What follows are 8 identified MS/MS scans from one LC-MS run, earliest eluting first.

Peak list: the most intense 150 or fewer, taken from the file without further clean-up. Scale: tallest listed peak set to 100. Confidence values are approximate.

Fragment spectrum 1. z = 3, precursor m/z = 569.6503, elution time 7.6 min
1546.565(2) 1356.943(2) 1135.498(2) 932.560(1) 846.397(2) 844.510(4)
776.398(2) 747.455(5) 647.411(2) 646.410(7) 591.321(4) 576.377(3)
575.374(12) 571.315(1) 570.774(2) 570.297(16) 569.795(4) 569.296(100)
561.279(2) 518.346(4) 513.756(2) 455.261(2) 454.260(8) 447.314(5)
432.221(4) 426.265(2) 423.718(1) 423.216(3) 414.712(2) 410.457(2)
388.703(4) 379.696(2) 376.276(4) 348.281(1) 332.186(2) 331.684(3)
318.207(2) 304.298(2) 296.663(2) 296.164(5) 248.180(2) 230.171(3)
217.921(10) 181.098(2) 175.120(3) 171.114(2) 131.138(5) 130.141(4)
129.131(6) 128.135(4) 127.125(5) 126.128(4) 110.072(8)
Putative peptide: [TMT6plex]-SHHANSPTAGAAK[TMT6plex]
Confidence: almost certain
Modifications: a TMT 6/10/11-plex tag on the N-terminus and a TMT 6/10/11-plex tag on K13
Precursor mass error: +1.5 ppm
Order taken from the database: S1-H2
Assigned peaks: 376.276 y1 | 447.314 y2 | 518.346 y3 | 575.374 y4 | 646.410 y5 | 747.455 y6 | 844.510 y7 | 454.260 b2 | 591.321 b3 | 296.164 b3++ | 331.684 b4++ | 776.398 b5 | 388.703 b5++ | 432.221 b6++ | 379.696 b5-H2O++ | 846.397 b6-NH3 | 423.216 b6-H2O++ | 426.265 a2 | 110.072 immonium H | 230.171 tag ion | 126.128 reporter ion | 127.125 reporter ion | 128.135 reporter ion | 129.131 reporter ion | 130.141 reporter ion | 131.138 reporter ion | 296.663 b3++ isotope | 332.186 b4++ isotope | 423.718 b6-H2O++ isotope | 455.261 b2 isotope | 576.377 y4 isotope | 647.411 y5 isotope

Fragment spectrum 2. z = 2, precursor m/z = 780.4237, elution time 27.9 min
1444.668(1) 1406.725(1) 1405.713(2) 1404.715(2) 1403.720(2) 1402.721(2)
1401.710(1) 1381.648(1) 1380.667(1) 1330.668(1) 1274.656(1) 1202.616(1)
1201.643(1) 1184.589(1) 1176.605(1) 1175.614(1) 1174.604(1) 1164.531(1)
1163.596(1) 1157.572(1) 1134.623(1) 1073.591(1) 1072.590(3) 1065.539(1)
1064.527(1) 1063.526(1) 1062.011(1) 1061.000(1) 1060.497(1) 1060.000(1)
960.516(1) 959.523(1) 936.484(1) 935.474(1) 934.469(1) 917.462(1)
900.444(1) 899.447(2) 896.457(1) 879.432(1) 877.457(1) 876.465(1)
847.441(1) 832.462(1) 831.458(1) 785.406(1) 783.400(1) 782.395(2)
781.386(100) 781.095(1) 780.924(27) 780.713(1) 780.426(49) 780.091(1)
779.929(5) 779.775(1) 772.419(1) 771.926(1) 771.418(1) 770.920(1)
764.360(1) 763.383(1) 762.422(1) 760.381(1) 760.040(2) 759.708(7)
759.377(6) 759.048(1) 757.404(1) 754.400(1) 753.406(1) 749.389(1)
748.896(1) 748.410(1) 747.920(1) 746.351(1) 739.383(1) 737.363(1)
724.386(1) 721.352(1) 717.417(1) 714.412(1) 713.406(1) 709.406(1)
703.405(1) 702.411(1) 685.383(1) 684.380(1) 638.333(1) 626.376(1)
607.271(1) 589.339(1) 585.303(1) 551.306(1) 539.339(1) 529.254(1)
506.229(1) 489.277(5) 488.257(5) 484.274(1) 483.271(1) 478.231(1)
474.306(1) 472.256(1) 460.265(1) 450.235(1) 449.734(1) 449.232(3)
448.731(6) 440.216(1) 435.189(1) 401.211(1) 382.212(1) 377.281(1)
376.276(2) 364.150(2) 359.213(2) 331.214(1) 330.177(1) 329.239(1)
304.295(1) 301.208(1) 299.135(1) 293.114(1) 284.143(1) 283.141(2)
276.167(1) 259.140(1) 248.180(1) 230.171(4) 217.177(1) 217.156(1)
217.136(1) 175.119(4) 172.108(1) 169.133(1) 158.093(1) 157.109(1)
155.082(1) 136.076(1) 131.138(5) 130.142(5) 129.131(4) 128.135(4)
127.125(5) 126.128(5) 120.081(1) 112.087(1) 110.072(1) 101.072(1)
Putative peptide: [TMT6plex]-EEPVYSSYK[TMT6plex]
Confidence: almost certain
Modifications: a TMT 6/10/11-plex tag on the N-terminus and a TMT 6/10/11-plex tag on K9
Precursor mass error: +2.8 ppm
From protein: Anoctamin (Ano10, A0ABK0LE79)
Residues: 457-465
Order taken from the database: none
Assigned peaks: 376.276 y1 | 539.339 y2 | 626.376 y3 | 713.406 y4 | 876.465 y5 | 1072.590 y7 | 1201.643 y8 | 359.213 b1 | 488.257 b2 | 585.303 b3 | 684.380 b4 | 847.441 b5 | 934.469 b6 | 1184.589 b8 | 331.214 a1 | 460.265 a2 | 771.418 parent-H2O++ | 780.426 parent++ | 136.076 immonium Y | 230.171 tag ion | 126.128 reporter ion | 127.125 reporter ion | 128.135 reporter ion | 129.131 reporter ion | 130.142 reporter ion | 131.138 reporter ion | 377.281 y1 isotope | 685.383 b4 isotope | 714.412 y4 isotope | 771.926 parent-H2O++ isotope | 780.924 parent++ isotope | 1073.591 y7 isotope

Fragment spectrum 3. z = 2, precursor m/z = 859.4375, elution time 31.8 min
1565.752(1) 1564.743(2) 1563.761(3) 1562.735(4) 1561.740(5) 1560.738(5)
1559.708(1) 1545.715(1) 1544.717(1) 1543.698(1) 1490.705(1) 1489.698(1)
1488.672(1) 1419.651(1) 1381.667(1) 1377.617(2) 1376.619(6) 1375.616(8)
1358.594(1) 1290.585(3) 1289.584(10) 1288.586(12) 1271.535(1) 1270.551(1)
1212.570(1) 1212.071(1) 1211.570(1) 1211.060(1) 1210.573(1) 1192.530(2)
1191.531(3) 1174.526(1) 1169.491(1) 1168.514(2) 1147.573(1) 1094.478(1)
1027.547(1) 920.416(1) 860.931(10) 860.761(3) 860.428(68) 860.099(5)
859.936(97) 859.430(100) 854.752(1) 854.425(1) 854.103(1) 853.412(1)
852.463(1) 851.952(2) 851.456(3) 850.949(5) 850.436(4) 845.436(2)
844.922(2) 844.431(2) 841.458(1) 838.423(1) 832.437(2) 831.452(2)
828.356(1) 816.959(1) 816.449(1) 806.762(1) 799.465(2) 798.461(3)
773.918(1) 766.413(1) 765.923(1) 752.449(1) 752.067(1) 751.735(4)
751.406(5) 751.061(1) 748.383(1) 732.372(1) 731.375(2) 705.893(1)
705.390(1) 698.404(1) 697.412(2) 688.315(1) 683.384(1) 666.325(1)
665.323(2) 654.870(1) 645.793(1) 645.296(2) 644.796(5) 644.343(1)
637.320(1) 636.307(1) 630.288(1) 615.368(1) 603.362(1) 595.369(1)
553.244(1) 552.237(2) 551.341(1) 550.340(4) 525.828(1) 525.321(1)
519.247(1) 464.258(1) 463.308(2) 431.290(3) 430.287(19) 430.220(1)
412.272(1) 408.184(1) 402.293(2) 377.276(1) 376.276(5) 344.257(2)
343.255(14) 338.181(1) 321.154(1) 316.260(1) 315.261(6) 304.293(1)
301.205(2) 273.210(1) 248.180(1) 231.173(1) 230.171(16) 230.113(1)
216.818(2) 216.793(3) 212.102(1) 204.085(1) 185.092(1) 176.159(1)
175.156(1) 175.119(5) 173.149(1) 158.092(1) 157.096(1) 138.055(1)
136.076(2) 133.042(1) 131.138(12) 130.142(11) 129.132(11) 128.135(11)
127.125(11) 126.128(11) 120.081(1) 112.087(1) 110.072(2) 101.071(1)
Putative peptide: [TMT6plex]-LSPPSSSSSSFSYR
Confidence: almost certain
Modifications: a TMT 6/10/11-plex tag on the N-terminus
Precursor mass error: +4.8 ppm
From protein: Emerin (Emd, Q63190)
Residues: 48-61
Order taken from the database: S7-S12
Assigned peaks: 175.119 y1 | 338.181 y2 | 920.416 y8 | 1094.478 y10 | 1191.531 y11 | 1288.586 y12 | 644.796 y12++ | 1375.616 y13 | 688.315 y13++ | 343.255 b1 | 430.287 b2 | 798.461 b6 | 158.092 y1-NH3 | 321.154 y2-NH3 | 408.184 y3-NH3 | 1358.594 y13-NH3 | 412.272 b2-H2O | 315.261 a1 | 402.293 a2 | 850.436 parent-H2O++ | 859.430 parent++ | 157.096 internal SP-CO | 185.092 internal SP | 112.087 immonium R-NH3 | 120.081 immonium F | 136.076 immonium Y | 230.171 tag ion | 126.128 reporter ion | 127.125 reporter ion | 128.135 reporter ion | 129.132 reporter ion | 130.142 reporter ion | 131.138 reporter ion | 231.173 tag ion isotope | 344.257 b1 isotope | 431.290 b2 isotope | 645.296 y12++ isotope | 645.793 y12++ 2nd isotope | 799.465 b6 isotope | 859.936 parent++ isotope | 1192.530 y11 isotope | 1289.584 y12 isotope | 1290.585 y12 2nd isotope | 1376.619 y13 isotope | 1377.617 y13 2nd isotope

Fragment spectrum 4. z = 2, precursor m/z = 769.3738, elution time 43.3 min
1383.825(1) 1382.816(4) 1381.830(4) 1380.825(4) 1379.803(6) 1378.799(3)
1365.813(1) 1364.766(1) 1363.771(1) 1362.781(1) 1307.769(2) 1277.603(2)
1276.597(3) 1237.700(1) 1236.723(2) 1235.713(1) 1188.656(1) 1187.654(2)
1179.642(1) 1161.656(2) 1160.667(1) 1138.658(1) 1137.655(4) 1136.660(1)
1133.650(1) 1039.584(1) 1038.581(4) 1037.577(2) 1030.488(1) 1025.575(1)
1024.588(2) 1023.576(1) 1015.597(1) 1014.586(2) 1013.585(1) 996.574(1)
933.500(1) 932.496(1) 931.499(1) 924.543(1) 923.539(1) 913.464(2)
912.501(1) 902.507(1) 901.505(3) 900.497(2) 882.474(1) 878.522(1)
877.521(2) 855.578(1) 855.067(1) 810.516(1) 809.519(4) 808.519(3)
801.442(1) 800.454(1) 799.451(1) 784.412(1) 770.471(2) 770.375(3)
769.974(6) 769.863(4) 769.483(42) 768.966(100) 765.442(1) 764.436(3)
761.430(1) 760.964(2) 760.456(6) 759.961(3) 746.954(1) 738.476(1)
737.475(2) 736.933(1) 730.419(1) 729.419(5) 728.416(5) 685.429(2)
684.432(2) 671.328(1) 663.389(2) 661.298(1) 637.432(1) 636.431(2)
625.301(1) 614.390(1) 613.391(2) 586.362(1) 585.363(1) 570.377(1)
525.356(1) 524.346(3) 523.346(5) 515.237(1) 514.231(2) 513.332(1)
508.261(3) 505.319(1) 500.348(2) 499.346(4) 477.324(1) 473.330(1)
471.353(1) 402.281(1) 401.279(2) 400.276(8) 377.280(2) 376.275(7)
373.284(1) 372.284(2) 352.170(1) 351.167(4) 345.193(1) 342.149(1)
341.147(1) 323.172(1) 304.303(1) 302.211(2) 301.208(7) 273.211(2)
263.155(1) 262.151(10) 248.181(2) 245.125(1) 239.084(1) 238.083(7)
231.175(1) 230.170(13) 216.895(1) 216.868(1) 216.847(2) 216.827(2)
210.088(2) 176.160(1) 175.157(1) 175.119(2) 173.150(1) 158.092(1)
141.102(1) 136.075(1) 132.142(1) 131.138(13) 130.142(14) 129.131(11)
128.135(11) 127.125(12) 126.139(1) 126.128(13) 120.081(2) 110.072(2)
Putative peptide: [TMT6plex]-YDYLEFTDSR
Confidence: highly likely
Modifications: a TMT 6/10/11-plex tag on the N-terminus
Precursor mass error: +2.0 ppm
Order taken from the database: Y1-D2, F6-D8
Assigned peaks: 175.119 y1 | 262.151 y2 | 625.301 y5 | 1030.488 y8 | 508.261 b2 | 671.328 b3 | 784.412 b4 | 913.464 b5 | 1276.597 b8 | 158.092 y1-NH3 | 245.125 y2-NH3 | 120.081 immonium F | 136.075 immonium Y | 230.170 tag ion | 126.128 reporter ion | 127.125 reporter ion | 128.135 reporter ion | 129.131 reporter ion | 130.142 reporter ion | 131.138 reporter ion | 132.142 reporter ion isotope | 231.175 tag ion isotope | 263.155 y2 isotope | 1277.603 b8 isotope
Looks chimeric with: [TMT6plex]-AVVNDATIFK[TMT6plex], 2+, precursor 768.47. Ions: 376.275 y1 | 400.276 b2 | 499.346 b3 | 523.346 y2 | 613.391 b4 | 636.431 y3 | 728.416 b5 | 737.475 y4 | 799.451 b6 | 808.519 y5 | 900.497 b7 | 923.539 y6 | 1013.585 b8 | 1136.660 y8

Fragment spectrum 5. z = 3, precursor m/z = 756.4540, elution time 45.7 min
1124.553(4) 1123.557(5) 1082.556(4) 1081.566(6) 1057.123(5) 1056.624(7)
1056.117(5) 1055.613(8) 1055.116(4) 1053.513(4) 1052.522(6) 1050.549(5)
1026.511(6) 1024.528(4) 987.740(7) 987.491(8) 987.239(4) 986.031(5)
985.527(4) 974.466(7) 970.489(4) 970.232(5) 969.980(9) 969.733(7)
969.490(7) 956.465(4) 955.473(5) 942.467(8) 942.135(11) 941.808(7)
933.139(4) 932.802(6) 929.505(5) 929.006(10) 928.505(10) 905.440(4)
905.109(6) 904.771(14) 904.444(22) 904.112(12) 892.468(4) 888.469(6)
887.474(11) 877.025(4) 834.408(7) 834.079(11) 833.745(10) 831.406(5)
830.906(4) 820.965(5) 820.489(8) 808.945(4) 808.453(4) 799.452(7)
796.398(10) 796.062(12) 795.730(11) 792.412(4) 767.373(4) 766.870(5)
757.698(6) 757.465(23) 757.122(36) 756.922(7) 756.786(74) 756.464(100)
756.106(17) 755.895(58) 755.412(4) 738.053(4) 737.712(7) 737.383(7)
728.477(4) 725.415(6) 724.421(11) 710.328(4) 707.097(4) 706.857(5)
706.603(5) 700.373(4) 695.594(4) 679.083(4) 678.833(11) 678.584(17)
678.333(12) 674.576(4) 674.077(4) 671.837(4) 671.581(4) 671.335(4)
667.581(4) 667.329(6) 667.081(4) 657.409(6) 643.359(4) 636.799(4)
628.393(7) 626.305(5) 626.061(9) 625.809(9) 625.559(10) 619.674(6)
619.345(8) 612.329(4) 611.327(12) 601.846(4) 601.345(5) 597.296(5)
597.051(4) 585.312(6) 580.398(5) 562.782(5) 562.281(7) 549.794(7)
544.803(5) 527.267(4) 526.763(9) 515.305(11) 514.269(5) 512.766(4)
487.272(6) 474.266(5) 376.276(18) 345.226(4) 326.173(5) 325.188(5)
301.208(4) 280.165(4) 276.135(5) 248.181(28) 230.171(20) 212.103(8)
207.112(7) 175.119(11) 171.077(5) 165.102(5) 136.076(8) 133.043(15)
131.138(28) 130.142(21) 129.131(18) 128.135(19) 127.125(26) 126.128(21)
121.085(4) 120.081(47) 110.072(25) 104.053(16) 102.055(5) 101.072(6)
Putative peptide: [TMT6plex]-AVDIPHMDIEALK[TMT6plex]K[TMT6plex]
Confidence: almost certain
Modifications: a TMT 6/10/11-plex tag on the N-terminus, a TMT 6/10/11-plex tag on K13 and a TMT 6/10/11-plex tag on K14
Precursor mass error: +3.3 ppm
Order taken from the database: V2-D3, P5-D8, E10-K13
Assigned peaks: 376.276 y1 | 580.398 y6++ | 820.489 y10++ | 877.025 y11++ | 301.208 b1 | 515.305 b3 | 628.393 b4 | 611.327 b9++ | 102.055 immonium E | 104.053 immonium M | 110.072 immonium H | 230.171 tag ion | 126.128 reporter ion | 127.125 reporter ion | 128.135 reporter ion | 129.131 reporter ion | 130.142 reporter ion | 131.138 reporter ion

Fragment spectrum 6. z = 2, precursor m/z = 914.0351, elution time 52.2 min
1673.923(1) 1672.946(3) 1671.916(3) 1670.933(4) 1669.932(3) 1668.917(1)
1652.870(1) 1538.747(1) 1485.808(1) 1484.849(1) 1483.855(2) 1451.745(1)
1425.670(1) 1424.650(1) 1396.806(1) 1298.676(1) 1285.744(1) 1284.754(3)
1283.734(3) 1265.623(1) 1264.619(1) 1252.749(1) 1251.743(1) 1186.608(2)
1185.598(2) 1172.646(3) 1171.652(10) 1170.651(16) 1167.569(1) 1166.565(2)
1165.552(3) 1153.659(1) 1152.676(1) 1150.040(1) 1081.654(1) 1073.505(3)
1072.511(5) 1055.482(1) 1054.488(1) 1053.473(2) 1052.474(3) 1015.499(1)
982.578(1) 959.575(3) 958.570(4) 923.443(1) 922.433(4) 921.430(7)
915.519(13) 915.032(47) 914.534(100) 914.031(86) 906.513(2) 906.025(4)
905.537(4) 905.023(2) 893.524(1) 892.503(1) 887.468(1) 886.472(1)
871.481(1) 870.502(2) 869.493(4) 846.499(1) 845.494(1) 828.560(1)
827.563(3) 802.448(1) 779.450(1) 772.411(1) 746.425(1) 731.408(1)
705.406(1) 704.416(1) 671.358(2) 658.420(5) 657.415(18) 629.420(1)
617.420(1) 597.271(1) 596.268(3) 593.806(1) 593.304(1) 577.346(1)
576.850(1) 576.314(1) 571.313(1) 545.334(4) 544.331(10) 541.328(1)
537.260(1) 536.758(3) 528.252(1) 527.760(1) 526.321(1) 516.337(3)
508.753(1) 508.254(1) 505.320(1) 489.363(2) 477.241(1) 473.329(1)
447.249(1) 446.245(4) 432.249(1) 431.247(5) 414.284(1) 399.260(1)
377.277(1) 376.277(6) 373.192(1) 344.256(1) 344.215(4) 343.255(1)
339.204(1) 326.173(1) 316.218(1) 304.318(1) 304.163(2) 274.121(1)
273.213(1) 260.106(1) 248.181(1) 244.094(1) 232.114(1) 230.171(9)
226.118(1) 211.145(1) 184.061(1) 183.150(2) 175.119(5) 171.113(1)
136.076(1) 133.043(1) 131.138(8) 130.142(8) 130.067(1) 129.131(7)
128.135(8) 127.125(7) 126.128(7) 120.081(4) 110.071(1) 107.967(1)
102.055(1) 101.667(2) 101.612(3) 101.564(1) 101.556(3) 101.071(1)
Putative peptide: [TMT6plex]-NSLLPDIVAVVQSSR
Confidence: almost certain
Modifications: a TMT 6/10/11-plex tag on the N-terminus
Precursor mass error: +5.0 ppm
Order taken from the database: P5-D6, Q12-S14
Assigned peaks: 175.119 y1 | 477.241 y4 | 576.314 y5 | 746.425 y7 | 845.494 y8 | 958.570 y9 | 1170.651 y11 | 1283.734 y12 | 1396.806 y13 | 1483.855 y14 | 344.215 b1 | 431.247 b2 | 544.331 b3 | 657.415 b4 | 869.493 b6 | 982.578 b7 | 1081.654 b8 | 1152.676 b9 | 1251.743 b10 | 526.321 b3-H2O | 316.218 a1 | 516.337 a3 | 629.420 a4 | 905.023 parent-H2O++ | 914.031 parent++ | 326.173 internal LPD | 101.071 immonium Q | 230.171 tag ion | 126.128 reporter ion | 127.125 reporter ion | 128.135 reporter ion | 129.131 reporter ion | 130.142 reporter ion | 131.138 reporter ion | 432.249 b2 isotope | 545.334 b3 isotope | 658.420 b4 isotope | 846.499 y8 isotope | 870.502 b6 isotope | 914.534 parent++ isotope | 915.032 parent++ 2nd isotope | 959.575 y9 isotope | 1171.652 y11 isotope | 1172.646 y11 2nd isotope | 1252.749 b10 isotope | 1484.849 y14 isotope

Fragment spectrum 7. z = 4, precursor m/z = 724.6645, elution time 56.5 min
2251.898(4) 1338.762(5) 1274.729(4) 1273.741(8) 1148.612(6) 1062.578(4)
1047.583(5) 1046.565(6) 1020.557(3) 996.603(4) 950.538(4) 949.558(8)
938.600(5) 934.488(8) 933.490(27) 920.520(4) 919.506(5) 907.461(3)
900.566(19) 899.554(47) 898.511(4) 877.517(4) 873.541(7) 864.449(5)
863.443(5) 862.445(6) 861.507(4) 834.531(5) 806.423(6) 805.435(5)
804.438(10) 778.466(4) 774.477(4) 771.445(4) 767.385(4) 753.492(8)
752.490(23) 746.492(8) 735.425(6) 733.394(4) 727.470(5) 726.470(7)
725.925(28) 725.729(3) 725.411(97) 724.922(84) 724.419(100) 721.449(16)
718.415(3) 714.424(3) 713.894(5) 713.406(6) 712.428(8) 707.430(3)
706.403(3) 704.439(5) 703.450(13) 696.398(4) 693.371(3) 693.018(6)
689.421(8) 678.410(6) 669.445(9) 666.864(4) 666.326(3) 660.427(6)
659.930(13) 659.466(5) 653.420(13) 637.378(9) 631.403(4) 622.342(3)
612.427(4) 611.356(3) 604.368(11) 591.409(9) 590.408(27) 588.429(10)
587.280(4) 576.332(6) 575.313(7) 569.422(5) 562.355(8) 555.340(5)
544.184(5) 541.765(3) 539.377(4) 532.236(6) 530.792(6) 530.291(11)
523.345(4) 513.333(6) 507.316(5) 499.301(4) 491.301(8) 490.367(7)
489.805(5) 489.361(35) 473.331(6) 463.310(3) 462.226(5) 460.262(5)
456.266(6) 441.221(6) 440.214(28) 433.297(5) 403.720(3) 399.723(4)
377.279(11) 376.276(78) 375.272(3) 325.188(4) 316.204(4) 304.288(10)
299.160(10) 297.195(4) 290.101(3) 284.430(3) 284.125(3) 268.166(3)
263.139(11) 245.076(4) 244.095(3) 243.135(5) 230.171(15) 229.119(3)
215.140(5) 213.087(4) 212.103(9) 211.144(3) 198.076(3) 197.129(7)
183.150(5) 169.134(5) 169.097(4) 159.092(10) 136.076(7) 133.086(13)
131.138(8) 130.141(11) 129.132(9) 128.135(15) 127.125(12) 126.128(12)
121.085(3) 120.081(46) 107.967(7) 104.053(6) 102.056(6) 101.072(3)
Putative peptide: [TMT6plex]-QAFLDELESSDLPVALLLAQHK[TMT6plex]
Confidence: highly likely
Modifications: a TMT 6/10/11-plex tag on the N-terminus and a TMT 6/10/11-plex tag on K22
Precursor mass error: +4.5 ppm
From protein: CDK-activating kinase assembly factor MAT1 (Mnat1, A6HC54)
Residues: 181-202
Order taken from the database: Q1-F3, E8-L12, P13-L16, A19-Q20
Assigned peaks: 376.276 y1 | 513.333 y2 | 712.428 y4 | 938.600 y6 | 659.930 y10++ | 576.332 b3 | 689.421 b4 | 804.438 b5 | 933.490 b6 | 1046.565 b7 | 268.166 internal PVA | 101.072 immonium Q | 102.056 immonium E | 120.081 immonium F | 230.171 tag ion | 126.128 reporter ion | 127.125 reporter ion | 128.135 reporter ion | 129.132 reporter ion | 130.141 reporter ion | 131.138 reporter ion | 121.085 immonium F isotope | 377.279 y1 isotope | 660.427 y10++ isotope | 805.435 b5 isotope | 934.488 b6 isotope

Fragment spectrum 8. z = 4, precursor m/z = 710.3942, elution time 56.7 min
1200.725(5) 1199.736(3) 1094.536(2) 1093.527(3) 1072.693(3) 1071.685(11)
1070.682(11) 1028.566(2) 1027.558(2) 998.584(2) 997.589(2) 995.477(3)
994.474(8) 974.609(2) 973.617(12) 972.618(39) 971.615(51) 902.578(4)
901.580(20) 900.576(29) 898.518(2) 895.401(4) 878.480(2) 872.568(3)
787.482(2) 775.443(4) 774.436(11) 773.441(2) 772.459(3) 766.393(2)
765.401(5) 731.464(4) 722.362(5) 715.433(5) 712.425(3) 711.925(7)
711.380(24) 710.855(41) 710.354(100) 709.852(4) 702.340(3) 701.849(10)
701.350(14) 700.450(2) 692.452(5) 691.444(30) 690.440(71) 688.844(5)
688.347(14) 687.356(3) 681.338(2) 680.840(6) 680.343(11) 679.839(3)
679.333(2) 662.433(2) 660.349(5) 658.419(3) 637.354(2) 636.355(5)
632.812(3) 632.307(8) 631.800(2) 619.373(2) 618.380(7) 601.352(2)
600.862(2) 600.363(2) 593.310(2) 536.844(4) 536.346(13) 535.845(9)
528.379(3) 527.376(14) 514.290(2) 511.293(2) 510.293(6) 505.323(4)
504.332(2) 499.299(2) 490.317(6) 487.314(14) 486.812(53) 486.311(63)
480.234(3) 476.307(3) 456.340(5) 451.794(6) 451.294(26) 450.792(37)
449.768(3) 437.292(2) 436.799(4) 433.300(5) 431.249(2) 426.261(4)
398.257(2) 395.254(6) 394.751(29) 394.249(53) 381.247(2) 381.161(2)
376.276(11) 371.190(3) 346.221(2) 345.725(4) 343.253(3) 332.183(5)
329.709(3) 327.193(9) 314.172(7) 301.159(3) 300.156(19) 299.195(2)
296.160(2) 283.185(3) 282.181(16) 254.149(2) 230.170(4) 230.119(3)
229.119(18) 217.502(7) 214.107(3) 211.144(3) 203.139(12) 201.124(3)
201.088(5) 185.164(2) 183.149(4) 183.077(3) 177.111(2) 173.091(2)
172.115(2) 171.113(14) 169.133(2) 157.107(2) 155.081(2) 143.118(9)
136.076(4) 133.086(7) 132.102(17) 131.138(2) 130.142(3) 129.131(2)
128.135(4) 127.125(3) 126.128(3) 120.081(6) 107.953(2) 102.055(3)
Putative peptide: [TMT6plex]-FVPSNPVGILTTSYC[Carbamidomethyl]ELLQNK[TMT6plex]
Confidence: highly likely
Modifications: a TMT 6/10/11-plex tag on the N-terminus, carbamidomethylation on C15 and a TMT 6/10/11-plex tag on K21
Precursor mass error: +2.6 ppm
From protein: Protein phosphatase (Pptc7, A6J1A7)
Residues: 113-133
Order taken from the database: F1-V2, P3-N5, P6-L17
Assigned peaks: 376.276 y1 | 490.317 y2 | 618.380 y3 | 731.464 y4 | 476.307 b2 | 774.436 b5 | 600.363 y3-H2O | 601.352 y3-NH3 | 102.055 immonium E | 120.081 immonium F | 136.076 immonium Y | 230.170 tag ion | 126.128 reporter ion | 127.125 reporter ion | 128.135 reporter ion | 129.131 reporter ion | 130.142 reporter ion | 131.138 reporter ion | 775.443 b5 isotope

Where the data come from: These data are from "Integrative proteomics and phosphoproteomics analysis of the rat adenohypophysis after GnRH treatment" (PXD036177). Source species: Rattus norvegicus. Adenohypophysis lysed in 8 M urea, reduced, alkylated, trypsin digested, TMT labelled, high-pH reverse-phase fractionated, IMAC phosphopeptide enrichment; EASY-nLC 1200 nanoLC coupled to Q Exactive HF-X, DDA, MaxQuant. Digest: trypsin. Spectra were acquired by HCD fragmentation.